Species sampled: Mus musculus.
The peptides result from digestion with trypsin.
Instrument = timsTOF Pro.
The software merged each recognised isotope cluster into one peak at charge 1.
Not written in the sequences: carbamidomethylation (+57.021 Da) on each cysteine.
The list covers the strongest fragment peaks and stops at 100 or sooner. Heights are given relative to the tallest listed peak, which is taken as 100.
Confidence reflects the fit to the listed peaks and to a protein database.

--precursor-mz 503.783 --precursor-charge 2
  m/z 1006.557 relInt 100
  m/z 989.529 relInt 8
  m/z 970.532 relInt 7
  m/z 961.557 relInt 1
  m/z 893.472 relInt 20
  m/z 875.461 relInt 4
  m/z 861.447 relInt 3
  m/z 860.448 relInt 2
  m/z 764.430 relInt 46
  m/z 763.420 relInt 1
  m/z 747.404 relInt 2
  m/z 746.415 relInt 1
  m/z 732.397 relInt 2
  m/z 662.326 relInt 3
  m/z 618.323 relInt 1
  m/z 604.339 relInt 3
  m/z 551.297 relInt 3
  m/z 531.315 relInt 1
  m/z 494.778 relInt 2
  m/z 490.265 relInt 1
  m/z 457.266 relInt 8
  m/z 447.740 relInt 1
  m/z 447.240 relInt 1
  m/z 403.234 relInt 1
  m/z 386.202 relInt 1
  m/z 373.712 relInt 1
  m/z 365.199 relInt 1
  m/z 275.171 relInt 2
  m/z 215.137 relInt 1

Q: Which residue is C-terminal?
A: Lysine, K.

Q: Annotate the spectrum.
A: 1006.557: p, 764.430: y(5), 893.472: y(6), 457.266: b(3), 875.461: y(6)-18, 604.339: b(4), 747.404: y(5)-17, 732.397: b(5), 860.448: b(6), 494.778: p-18^2, 275.171: y(2), 215.137: a(2), 386.202: y(3)-17, 618.323: int(K[+86.0368]FQQ), 403.234: y(3), 490.265: int(K[+86.0368]FQ), 447.740: y(6)^2 M+1, 447.240: y(6)^2

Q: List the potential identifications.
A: LEK[+86.0368]FQQK (90%)

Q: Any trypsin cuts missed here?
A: Count: 0.

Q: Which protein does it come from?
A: Valine--tRNA ligase (Vars1, Q9Z1Q9), residues 244 to 250.

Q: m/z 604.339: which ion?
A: For m/z 604.339, the assignment is b(4): the first 4 residues (LEKF), charge 1+.

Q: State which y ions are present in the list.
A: y2, y3, y5 and y6.